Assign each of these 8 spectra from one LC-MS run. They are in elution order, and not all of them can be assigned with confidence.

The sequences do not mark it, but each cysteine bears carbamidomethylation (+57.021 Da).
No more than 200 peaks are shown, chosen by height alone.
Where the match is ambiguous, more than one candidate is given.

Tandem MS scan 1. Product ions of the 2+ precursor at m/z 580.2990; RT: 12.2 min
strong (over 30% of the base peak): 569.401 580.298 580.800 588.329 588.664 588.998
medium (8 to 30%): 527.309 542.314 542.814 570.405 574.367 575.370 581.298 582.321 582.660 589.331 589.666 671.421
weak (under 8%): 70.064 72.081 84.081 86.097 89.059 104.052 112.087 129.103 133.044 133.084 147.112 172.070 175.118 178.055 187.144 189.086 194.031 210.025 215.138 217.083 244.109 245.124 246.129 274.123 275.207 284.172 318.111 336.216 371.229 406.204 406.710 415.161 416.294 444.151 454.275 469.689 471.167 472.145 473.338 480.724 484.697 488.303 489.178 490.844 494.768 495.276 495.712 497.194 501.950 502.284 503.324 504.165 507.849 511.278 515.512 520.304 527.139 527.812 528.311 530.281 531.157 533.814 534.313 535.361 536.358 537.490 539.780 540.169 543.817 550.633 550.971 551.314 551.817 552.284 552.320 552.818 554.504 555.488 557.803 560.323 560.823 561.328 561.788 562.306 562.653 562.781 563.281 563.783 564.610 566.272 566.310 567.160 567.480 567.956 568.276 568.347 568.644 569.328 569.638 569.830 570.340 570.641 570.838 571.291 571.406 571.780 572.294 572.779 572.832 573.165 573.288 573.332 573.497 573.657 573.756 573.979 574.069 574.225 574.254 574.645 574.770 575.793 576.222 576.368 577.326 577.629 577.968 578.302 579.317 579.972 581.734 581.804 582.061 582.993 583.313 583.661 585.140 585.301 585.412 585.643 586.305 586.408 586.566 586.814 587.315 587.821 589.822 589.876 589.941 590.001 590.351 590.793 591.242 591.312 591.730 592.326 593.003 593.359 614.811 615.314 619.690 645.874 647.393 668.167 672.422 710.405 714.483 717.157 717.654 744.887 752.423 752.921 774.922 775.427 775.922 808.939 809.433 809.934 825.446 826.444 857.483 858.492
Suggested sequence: GNMGEPASLKR (prob. 0.40)
Precursor neutral mass: 1158.583 Da
Peaks accounted for: 580.30 precursor²⁺, 580.80 precursor²⁺ 13C, 574.37 y5, 581.30 precursor²⁺ 13C2, 671.42 y6, 575.37 y5 13C, 571.78 precursor-NH3²⁺, 175.12 y1, 86.10 imm. L/I, 571.29 precursor-H2O²⁺, 581.80 precursor²⁺ 13C3, 172.07 b2, 672.42 y6 13C, 857.48 y8, 104.05 imm. M, 494.77 y9²⁺, 84.08 imm. K-NH3, 70.06 imm. P, 489.18 b5, 503.32 y4, 472.15 b5-NH3, 336.22 y6²⁺, 112.09 imm. R-NH3, 471.17 b5-H2O, 416.29 y3

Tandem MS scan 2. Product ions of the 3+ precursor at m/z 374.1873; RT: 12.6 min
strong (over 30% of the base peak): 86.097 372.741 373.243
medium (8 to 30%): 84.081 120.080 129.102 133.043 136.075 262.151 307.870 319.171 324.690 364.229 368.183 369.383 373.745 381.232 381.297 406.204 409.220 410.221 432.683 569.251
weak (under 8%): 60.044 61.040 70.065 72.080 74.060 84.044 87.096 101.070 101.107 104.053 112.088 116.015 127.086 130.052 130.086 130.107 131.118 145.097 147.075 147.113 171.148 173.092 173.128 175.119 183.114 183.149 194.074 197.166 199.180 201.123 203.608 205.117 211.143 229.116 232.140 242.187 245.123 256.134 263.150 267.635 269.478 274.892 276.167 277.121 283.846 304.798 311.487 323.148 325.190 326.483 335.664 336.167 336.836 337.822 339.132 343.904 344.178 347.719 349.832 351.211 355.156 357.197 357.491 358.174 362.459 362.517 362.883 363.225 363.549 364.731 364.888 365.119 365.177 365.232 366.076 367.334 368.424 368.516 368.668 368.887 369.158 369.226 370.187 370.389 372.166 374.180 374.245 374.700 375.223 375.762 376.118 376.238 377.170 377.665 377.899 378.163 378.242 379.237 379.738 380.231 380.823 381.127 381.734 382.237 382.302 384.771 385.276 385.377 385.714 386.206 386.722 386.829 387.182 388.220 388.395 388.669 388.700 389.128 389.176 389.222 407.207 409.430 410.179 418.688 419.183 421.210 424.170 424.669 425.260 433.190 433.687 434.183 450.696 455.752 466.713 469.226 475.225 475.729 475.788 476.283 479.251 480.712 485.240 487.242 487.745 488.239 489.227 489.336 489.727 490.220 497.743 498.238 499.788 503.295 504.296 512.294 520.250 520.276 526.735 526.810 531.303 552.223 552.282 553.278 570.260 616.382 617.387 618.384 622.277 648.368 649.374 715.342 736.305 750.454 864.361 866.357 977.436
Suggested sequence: FKFEYSSGR (prob. 0.85)
Precursor error: +4.6 ppm
Precursor neutral mass: 1119.540 Da
Termini: one end was not made by the enzyme
Peaks accounted for: 120.08 imm. F, 136.08 imm. Y, 406.20 y4, 84.08 imm. K-NH3, 368.18 precursor-H2O³⁺, 319.17 y3, 84.04 imm. E-H2O, 60.04 imm. S, 232.14 y2, 407.21 y4 13C, 552.28 b4, 358.17 b5²⁺, 267.64 b4-H2O²⁺, 487.24 y8²⁺, 389.18 y4-NH3, 368.52 precursor-H2O³⁺ 13C, 175.12 y1, 487.75 y8²⁺ 13C, 101.11 imm. K, 276.17 b2, 715.34 b5, 112.09 imm. R-NH3, 203.61 y4²⁺

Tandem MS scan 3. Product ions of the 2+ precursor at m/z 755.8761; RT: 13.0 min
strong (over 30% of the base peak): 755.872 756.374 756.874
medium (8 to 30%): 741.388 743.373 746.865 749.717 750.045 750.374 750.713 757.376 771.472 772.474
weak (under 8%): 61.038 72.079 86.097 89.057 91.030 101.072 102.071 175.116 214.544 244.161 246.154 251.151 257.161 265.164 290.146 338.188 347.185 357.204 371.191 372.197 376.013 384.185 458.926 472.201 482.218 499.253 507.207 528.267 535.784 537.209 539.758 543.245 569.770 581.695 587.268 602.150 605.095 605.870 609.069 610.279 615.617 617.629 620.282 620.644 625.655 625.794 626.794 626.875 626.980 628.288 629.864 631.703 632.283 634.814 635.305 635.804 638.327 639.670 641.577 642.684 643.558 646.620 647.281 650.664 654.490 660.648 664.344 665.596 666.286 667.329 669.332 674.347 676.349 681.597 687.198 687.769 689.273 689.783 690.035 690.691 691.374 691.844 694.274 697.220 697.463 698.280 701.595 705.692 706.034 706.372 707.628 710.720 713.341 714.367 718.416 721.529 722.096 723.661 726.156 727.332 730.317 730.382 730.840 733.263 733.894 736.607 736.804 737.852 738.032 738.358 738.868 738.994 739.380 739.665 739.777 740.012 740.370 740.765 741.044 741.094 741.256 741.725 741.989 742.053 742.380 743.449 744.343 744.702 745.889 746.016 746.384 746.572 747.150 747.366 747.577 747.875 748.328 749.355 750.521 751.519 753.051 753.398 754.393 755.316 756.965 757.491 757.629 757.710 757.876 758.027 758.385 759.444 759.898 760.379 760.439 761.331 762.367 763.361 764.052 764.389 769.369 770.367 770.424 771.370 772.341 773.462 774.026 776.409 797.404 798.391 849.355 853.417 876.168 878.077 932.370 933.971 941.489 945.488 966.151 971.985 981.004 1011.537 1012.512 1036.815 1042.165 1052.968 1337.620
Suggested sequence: no peptide assigned
Precursor neutral mass: 1509.738 Da

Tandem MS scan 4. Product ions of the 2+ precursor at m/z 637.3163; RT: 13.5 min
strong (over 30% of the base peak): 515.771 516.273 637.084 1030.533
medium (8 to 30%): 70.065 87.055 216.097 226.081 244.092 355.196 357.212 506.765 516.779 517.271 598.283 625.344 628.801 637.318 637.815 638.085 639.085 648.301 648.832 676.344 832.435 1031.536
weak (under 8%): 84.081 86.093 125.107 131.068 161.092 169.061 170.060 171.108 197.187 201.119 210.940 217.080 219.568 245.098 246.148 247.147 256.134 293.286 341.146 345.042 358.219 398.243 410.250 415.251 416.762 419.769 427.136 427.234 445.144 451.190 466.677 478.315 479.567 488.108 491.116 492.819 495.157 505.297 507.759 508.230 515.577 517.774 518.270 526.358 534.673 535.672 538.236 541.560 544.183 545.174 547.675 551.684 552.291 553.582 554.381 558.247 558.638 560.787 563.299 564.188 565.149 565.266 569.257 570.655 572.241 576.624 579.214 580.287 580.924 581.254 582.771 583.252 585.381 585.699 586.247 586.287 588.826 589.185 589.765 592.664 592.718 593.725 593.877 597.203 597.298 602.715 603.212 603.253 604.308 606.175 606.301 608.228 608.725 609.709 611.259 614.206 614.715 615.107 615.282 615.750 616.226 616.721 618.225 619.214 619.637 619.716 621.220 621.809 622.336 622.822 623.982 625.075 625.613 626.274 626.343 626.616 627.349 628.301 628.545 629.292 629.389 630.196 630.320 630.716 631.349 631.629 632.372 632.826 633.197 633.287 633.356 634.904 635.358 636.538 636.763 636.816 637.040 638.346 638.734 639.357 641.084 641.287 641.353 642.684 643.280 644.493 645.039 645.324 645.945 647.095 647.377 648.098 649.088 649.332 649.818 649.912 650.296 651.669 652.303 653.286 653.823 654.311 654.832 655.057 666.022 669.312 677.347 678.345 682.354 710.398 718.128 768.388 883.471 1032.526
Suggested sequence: NEPTGVAVMEAR (prob. 0.45)
Precursor neutral mass: 1272.618 Da
Peaks accounted for: 515.77 y10²⁺, 1030.53 y10, 516.27 y10²⁺ 13C, 244.09 b2, 637.32 precursor²⁺, 676.34 y6, 226.08 b2-H2O, 516.78 y10²⁺ 13C2, 1031.54 y10 13C, 637.82 precursor²⁺ 13C, 506.77 y10-H2O²⁺, 87.06 a1, 628.80 precursor-NH3²⁺, 216.10 a2, 598.28 b6, 355.20 int PTGV, 832.44 y8, 70.07 imm. P, 677.35 y6 13C, 341.15 b3, 581.25 b6-NH3, 678.35 y6 13C2, 580.29 y11²⁺, 768.39 b8, 245.10 b2 13C

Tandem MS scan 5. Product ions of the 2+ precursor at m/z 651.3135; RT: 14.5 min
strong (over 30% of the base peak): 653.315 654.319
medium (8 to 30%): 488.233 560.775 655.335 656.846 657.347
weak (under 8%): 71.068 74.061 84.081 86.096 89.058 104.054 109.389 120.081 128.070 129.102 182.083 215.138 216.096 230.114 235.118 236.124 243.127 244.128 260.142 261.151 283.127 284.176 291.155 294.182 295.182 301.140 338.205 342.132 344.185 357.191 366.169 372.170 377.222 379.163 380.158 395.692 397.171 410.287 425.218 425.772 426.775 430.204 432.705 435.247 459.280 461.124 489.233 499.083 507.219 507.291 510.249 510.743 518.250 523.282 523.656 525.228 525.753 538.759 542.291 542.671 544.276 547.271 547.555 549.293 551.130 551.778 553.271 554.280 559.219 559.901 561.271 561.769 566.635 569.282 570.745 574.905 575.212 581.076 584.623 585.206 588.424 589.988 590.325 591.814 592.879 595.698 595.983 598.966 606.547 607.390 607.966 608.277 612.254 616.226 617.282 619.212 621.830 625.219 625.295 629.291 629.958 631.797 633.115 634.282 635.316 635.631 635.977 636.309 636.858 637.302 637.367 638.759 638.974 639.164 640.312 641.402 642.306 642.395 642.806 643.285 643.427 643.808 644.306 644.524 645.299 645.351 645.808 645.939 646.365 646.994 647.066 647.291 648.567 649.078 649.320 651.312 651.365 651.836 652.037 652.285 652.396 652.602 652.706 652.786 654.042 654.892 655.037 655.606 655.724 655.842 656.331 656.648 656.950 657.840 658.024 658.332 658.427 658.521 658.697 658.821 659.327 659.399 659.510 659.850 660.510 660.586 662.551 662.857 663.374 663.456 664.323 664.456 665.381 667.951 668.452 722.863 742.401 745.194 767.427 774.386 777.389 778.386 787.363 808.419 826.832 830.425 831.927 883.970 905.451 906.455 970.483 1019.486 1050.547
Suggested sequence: SRDASFIQNTY (prob. 0.40)
Precursor neutral mass: 1300.612 Da
Peaks accounted for: 560.78 b10²⁺, 86.10 imm. L/I, 642.31 precursor-H2O²⁺, 397.17 y3, 905.45 b8, 561.27 b10²⁺ 13C, 777.39 b7, 642.81 precursor-H2O²⁺ 13C, 1019.49 b9, 525.23 y4, 120.08 imm. F, 561.77 b10²⁺ 13C2, 182.08 y1, 778.39 b7 13C, 651.31 precursor²⁺, 510.25 b9²⁺, 906.46 b8 13C, 430.20 b4, 74.06 imm. T, 379.16 y3-H2O, 507.22 y4-H2O, 283.13 y2, 647.29 b6-NH3, 551.78 b10-H2O²⁺

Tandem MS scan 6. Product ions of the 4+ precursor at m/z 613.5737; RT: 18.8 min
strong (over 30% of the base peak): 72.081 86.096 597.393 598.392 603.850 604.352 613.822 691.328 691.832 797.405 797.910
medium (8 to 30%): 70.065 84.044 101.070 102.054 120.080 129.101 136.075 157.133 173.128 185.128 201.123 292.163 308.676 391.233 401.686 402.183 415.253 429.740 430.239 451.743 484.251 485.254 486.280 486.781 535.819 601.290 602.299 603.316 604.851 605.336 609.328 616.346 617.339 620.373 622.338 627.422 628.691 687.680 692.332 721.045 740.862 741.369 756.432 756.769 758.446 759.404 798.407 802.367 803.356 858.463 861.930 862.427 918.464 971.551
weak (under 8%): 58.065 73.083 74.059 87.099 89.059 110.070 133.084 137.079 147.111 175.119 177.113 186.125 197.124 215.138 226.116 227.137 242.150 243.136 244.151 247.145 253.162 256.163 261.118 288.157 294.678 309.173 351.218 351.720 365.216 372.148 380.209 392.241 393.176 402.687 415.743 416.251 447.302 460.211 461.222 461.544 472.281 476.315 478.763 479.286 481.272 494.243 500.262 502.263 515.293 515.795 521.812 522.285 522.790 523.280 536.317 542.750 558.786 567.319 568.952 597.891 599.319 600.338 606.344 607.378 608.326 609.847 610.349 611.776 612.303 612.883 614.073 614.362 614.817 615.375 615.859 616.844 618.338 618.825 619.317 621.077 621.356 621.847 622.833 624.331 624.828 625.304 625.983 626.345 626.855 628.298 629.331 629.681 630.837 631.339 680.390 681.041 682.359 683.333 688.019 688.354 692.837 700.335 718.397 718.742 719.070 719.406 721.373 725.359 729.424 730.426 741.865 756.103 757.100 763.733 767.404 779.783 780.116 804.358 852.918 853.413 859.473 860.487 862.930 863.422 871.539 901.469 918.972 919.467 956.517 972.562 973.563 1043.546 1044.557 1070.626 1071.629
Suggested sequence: YKVPQLEIVPN(-nh3)SAEERLHSMK (prob. 0.30)
Precursor neutral mass: 2450.266 Da
Peaks accounted for: 86.10 imm. L/I, 72.08 imm. V, 691.33 y12²⁺, 797.41 y14²⁺, 691.83 y12²⁺ 13C, 797.91 y14²⁺ 13C, 616.35 b5, 136.08 imm. Y, 70.07 imm. P, 129.10 y1-H2O, 861.93 y15²⁺, 740.86 y13²⁺, 862.43 y15²⁺ 13C, 692.33 y12²⁺ 13C2, 308.68 b5²⁺, 429.74 b7²⁺, 486.28 b8²⁺, 741.37 y13²⁺ 13C, 971.55 b8, 84.04 imm. E-H2O, 102.05 imm. E, 391.23 b3, 609.33 precursor-NH3⁴⁺, 858.46 b7, 292.16 b2, 430.24 b7²⁺ 13C, 486.78 b8²⁺ 13C, 535.82 b9²⁺, 918.46 y16²⁺, 798.41 y14²⁺ 13C2, 687.68 y18³⁺, 101.07 imm. Q, 536.32 b9²⁺ 13C, 688.02 y18³⁺ 13C, 692.84 y12²⁺ 13C3, 1070.63 b9, 87.10 imm. L/I 13C, 741.87 y13²⁺ 13C2, 862.93 y15²⁺ 13C2, 729.42 b6, 972.56 b8 13C, 461.22 y12³⁺, 599.32 b5-NH3, 918.97 y16²⁺ 13C, 147.11 y1, 853.41 y15-NH3²⁺, 110.07 imm. H, 365.22 b6²⁺, 859.47 b7 13C, 74.06 y1²⁺, 242.15 int QL, 919.47 y16²⁺ 13C2, 852.92 y15-H2O²⁺, 688.35 y18³⁺ 13C2, 226.12 int PQ, 494.24 y13³⁺, 624.33 b11-NH3²⁺, 1071.63 b9 13C, 137.08 imm. Y 13C, 624.83 b11-NH3²⁺ 13C, 973.56 b8 13C2, 73.08 imm. V 13C, 767.40 b14-H2O²⁺, 730.43 b6 13C, 680.39 int PQLEIV

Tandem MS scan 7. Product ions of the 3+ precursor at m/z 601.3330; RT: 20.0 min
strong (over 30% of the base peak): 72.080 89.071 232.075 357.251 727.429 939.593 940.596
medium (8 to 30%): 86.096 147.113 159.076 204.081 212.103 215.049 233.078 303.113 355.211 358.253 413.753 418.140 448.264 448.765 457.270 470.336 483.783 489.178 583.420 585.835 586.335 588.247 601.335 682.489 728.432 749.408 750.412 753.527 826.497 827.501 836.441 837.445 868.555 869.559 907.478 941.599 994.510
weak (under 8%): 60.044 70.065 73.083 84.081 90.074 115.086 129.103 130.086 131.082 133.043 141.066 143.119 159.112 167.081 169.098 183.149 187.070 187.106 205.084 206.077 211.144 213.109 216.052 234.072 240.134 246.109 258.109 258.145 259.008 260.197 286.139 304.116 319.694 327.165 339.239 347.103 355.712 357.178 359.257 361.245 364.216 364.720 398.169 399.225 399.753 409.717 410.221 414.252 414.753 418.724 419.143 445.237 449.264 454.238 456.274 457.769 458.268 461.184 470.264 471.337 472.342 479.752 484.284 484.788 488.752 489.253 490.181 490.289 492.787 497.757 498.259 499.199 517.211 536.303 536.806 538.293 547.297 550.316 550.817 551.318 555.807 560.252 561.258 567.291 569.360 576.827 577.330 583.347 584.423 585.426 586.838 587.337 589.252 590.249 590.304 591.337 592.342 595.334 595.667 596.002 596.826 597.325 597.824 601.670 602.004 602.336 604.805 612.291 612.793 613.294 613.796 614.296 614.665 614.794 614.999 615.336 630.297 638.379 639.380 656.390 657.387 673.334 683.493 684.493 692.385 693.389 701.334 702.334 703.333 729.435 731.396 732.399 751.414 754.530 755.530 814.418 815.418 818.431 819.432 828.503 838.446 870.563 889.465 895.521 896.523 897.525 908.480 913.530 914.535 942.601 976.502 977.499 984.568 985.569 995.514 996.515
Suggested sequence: RWLLSAVSAS(-h2o)GTTETLK (prob. 0.50) or RWLLSAVS(-h2o)ASGTTETLK (prob. 0.40)
These differ only in where the modification sits.
Precursor neutral mass: 1800.977 Da
Peaks accounted for for the first candidate: 72.08 imm. V, 727.43 b6, 749.41 y7, 448.26 b8-H2O²⁺, 826.50 b7, 728.43 b6 13C, 147.11 y1, 457.27 b8²⁺, 483.78 b9-H2O²⁺, 827.50 b7 13C, 413.75 b7²⁺, 355.21 b6-H2O²⁺, 448.77 b8-H2O²⁺ 13C, 750.41 y7 13C, 601.34 precursor³⁺, 86.10 imm. L/I, 60.04 imm. S, 601.67 precursor³⁺ 13C, 818.43 y8, 484.28 b9-H2O²⁺ 13C, 656.39 b5, 895.52 b8-H2O, 364.22 b6²⁺, 692.39 y6, 913.53 b8, 488.75 y10²⁺, 414.25 b7²⁺ 13C, 457.77 b8²⁺ 13C, 591.34 y5, 260.20 y2, 976.50 y10, 602.00 precursor³⁺ 13C2, 409.72 y8²⁺, 729.44 b6 13C2, 129.10 y1-H2O, 977.50 y10 13C, 896.52 b8-H2O 13C, 449.26 b8-H2O²⁺ 13C2, 984.57 b9, 355.71 b6-H2O²⁺ 13C, 889.47 y9, 731.40 y7-H2O, 361.25 y3, 693.39 y6 13C, 445.24 y9²⁺, 489.25 y10²⁺ 13C, 319.69 b5-H2O²⁺, 914.54 b8 13C, 569.36 b4, 751.41 y7 13C2, 638.38 b5-H2O, 410.22 y8²⁺ 13C, 73.08 imm. V 13C, 828.50 b7 13C2, 819.43 y8 13C, 130.09 y1-NH3, 595.33 precursor-H2O³⁺, 490.29 y4, 240.13 int SAV-H2O, 595.67 precursor-H2O³⁺ 13C, 592.34 y5 13C, 985.57 b9 13C, 547.30 b11-NH3²⁺, 84.08 imm. K-NH3, 484.79 b9-H2O²⁺ 13C2, 327.17 int VSAS(-h2o), 364.72 b6²⁺ 13C, 602.34 precursor³⁺ 13C3, 657.39 b5 13C, 492.79 b9²⁺, 555.81 b11²⁺, 458.27 b8²⁺ 13C2, 732.40 y7-H2O 13C, 639.38 b5-H2O 13C, 538.29 y11²⁺, 414.75 b7²⁺ 13C2, 258.15 int SAV, 596.00 precursor-H2O³⁺ 13C2, 479.75 y10-H2O²⁺, 897.53 b8-H2O 13C2, 456.27 b3

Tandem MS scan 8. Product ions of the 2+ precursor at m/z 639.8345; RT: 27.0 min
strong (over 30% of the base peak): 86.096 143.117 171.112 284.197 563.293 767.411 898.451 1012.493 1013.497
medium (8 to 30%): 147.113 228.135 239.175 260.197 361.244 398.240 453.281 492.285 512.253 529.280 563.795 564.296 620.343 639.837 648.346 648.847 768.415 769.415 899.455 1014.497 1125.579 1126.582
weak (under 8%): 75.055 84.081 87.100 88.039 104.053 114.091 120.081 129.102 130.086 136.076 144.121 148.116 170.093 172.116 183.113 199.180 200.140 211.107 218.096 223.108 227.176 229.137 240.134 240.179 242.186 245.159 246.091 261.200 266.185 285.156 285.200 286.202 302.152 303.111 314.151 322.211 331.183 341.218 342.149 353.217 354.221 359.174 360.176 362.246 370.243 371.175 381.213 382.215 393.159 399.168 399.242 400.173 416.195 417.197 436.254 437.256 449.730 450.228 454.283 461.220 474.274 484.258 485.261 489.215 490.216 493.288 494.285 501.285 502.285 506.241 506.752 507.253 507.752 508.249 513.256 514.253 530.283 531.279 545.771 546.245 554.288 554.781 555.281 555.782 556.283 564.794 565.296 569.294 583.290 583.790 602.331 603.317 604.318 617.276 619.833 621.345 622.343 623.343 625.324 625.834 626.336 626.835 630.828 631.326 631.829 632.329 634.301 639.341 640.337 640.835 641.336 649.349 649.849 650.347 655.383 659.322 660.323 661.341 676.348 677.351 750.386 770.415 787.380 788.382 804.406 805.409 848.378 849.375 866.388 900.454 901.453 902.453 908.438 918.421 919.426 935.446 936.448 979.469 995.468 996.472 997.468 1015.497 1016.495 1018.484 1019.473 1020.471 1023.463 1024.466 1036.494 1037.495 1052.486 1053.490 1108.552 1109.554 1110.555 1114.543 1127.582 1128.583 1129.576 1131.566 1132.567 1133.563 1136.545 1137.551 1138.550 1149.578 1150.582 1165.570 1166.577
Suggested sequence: unknown
Precursor neutral mass: 1277.654 Da

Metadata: enzyme=trypsin. Fragmentation used: CID.